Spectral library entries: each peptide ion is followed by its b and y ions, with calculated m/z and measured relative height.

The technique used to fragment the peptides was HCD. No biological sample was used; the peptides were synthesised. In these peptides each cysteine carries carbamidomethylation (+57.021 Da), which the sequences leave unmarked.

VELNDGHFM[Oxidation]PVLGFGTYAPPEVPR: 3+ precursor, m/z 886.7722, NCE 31
• 1572.752 : 2 b14
• 1425.683 : 5 b13
• 1403.732 : 7 y13
• 1368.662 : 7 b12
• 1290.648 : 14 y12
• 1255.578 : 9 b11
• 1233.626 : 3 y11
• 1156.509 : 3 b10
• 1086.558 : 22 y10
• 1059.456 : 24 b9
• 1029.536 : 11 y9
• 928.489 : 22 y8
• 912.421 : 8 b8
• 815.390 : 1 b15++
• 786.879 : 1 b14++
• 765.425 : 35 y7
• 713.345 : 3 b13++
• 694.388 : 100 y6
• 684.834 : 1 b12++
• 628.294 : 6 b6
• 597.336 : 17 y5
• 578.758 : 3 b10++
• 530.232 : 6 b9++
• 500.283 : 2 y4
• 383.216 : 1 y7++
• 371.240 : 9 y3
• 347.698 : 29 y6++
• 342.202 : 2 b3
• 299.171 : 5 y5++
• 272.172 : 8 y2
• 229.118 : 16 b2
• 175.119 : 2 y1

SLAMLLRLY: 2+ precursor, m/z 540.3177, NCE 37
• 879.512 : 100 y7
• 808.475 : 50 y6
• 785.470 : 5 b7
• 677.434 : 59 y5
• 564.350 : 44 y4
• 516.285 : 1 b5
• 451.266 : 15 y3
• 403.201 : 3 b4
• 295.165 : 4 y2
• 272.160 : 38 b3
• 201.123 : 73 b2
• 182.081 : 5 y1

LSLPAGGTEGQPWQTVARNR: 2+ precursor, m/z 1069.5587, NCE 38
• 1849.956 : 7 b18
• 1127.607 : 28 y9
• 1013.017 : 13 y19++
• 969.501 : 16 y18++
• 912.959 : 100 y17++
• 864.432 : 12 y16++
• 844.475 : 9 y7
• 828.914 : 16 y15++
• 800.403 : 11 y14++
• 721.368 : 11 y12++
• 656.847 : 72 y11++
• 289.162 : 16 y2
• 201.123 : 39 b2
• 175.119 : 46 y1

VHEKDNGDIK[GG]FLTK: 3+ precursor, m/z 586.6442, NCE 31
• 1008.474 : 21 b9
• 895.390 : 41 b8
• 863.535 : 40 y6
• 829.928 : 56 y13++
• 761.399 : 90 y12++
• 755.886 : 19 b12++
• 750.451 : 98 y5
• 696.878 : 17 y11++
• 609.299 : 13 b5
• 508.313 : 70 y4
• 448.199 : 60 b8++
• 432.271 : 27 y6++
• 366.177 : 24 b3
• 361.245 : 30 y3
• 248.160 : 67 y2
• 237.135 : 100 b2
• 147.113 : 76 y1